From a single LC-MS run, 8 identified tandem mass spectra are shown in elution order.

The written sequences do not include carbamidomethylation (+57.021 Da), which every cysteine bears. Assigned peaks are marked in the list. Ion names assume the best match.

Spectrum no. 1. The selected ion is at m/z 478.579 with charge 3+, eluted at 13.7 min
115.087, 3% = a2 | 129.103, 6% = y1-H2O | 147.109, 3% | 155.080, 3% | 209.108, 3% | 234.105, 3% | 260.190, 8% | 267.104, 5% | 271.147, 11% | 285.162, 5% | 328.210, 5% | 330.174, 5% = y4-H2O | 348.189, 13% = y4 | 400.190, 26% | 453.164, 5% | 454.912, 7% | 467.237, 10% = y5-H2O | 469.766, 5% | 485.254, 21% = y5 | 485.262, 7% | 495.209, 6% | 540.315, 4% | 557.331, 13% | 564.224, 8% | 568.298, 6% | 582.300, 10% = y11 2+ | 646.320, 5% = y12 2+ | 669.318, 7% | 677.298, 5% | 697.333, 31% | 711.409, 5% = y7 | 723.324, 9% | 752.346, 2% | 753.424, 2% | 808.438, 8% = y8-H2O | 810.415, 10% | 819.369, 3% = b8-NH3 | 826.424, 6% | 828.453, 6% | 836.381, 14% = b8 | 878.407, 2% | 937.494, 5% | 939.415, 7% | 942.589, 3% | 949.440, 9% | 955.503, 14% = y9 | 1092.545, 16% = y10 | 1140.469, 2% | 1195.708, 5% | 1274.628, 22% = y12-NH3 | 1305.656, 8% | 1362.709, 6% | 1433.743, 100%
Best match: AAQAHEDIIHGSGK (almost certain)

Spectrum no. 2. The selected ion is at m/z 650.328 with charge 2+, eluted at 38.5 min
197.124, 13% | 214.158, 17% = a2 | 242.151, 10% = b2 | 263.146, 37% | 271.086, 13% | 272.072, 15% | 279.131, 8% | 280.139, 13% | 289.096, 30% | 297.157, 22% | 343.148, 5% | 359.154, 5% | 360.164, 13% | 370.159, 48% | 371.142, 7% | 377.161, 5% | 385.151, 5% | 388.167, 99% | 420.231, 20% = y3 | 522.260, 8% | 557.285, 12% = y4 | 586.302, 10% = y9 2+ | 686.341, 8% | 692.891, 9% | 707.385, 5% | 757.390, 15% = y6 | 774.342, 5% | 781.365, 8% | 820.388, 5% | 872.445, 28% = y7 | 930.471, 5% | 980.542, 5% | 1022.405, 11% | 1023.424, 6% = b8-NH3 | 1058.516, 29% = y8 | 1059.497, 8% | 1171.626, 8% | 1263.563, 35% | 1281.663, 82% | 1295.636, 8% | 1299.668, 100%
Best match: QLWDTVHCLK (almost certain)

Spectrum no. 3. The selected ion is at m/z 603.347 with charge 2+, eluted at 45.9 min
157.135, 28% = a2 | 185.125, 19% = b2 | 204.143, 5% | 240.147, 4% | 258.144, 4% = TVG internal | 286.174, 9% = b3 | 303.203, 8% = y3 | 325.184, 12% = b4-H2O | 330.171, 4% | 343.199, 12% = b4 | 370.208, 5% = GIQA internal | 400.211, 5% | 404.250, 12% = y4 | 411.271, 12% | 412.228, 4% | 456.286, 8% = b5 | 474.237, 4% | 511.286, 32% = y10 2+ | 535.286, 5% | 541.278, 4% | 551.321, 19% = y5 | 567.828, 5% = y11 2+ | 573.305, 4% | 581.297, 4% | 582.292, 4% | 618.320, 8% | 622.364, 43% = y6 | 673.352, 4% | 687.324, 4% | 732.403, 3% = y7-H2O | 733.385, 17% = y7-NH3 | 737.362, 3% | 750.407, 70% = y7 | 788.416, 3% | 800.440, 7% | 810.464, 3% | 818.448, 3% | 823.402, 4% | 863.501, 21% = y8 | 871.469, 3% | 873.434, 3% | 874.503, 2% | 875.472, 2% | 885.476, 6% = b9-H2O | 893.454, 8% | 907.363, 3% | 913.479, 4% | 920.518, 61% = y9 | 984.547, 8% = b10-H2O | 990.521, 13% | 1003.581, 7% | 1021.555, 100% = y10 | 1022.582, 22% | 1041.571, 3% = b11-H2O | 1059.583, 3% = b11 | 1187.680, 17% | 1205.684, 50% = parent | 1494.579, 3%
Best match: AITGIQAFTVGK (almost certain)

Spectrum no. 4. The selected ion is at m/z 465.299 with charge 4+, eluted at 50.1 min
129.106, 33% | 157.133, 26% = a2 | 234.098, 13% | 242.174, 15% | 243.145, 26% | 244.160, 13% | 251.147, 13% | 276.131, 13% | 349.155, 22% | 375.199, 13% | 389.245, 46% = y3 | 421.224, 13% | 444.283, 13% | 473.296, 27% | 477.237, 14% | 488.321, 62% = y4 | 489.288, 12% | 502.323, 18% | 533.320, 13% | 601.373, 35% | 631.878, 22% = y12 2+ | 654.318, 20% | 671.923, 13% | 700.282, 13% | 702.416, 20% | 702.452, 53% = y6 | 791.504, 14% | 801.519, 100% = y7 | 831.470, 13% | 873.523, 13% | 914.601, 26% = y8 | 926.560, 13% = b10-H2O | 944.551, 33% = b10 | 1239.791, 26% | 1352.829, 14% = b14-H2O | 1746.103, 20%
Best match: LAGLLKPGGHLVTLVTLR (highly likely)

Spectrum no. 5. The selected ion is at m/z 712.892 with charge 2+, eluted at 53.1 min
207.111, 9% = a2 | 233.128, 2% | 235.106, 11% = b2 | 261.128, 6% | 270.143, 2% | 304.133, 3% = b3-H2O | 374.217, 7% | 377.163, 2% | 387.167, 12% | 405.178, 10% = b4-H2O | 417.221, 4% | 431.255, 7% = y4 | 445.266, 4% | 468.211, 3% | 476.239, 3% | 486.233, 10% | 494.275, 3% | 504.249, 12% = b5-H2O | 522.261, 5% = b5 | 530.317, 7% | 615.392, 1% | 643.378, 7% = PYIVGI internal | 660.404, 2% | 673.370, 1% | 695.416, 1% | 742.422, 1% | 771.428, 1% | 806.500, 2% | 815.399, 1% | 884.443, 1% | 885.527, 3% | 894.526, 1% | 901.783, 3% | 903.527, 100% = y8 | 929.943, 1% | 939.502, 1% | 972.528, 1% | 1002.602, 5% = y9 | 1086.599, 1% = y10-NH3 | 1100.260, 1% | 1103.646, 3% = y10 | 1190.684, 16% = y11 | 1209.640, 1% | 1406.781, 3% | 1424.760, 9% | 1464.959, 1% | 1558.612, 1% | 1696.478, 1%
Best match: SFSTVPYIVGINK (highly likely)

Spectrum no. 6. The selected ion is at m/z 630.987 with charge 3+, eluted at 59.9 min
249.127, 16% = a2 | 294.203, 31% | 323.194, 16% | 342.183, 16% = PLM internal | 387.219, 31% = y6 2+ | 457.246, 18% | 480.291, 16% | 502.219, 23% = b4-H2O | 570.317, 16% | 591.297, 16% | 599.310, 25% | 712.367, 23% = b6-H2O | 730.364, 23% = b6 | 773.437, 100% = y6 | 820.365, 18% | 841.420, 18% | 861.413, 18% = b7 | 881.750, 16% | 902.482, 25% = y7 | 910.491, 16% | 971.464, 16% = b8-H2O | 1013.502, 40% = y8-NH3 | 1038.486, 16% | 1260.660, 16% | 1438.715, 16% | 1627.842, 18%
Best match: EFKDPLMQEPPVWFK (highly likely)

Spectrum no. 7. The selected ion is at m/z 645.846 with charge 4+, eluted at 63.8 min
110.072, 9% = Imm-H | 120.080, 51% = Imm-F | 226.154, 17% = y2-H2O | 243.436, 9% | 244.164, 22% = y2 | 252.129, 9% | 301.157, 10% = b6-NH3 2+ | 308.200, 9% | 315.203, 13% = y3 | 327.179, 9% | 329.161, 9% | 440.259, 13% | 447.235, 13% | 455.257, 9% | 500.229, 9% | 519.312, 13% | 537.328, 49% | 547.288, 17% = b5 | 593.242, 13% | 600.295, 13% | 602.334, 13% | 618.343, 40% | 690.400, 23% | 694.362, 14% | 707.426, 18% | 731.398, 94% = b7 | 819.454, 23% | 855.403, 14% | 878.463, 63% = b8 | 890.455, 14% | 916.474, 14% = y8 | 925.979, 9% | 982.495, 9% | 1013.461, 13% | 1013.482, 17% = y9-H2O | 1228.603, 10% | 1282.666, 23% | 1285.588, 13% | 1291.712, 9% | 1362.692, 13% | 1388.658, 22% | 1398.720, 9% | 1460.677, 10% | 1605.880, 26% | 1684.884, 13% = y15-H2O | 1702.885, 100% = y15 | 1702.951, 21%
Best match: KGDFVALFPPLIHNDPEIFDAPK (highly likely)

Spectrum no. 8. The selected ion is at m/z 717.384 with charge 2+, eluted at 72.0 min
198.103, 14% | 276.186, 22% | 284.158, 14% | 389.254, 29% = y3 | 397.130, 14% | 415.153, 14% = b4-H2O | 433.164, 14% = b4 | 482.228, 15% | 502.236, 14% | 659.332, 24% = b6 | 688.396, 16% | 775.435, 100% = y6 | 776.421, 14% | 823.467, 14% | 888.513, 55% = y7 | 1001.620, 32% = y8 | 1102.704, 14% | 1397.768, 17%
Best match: ESDTLLSWILTR (highly likely)

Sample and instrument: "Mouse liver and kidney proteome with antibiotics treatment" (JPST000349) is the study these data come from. Sample organism: Mus musculus. Liver and kidney membrane fractions (crude and plasma membrane), digested and analysed on a TripleTOF 5600 in information-dependent acquisition mode. The proteins were cleaved with trypsin. Instrument = TripleTOF 5600.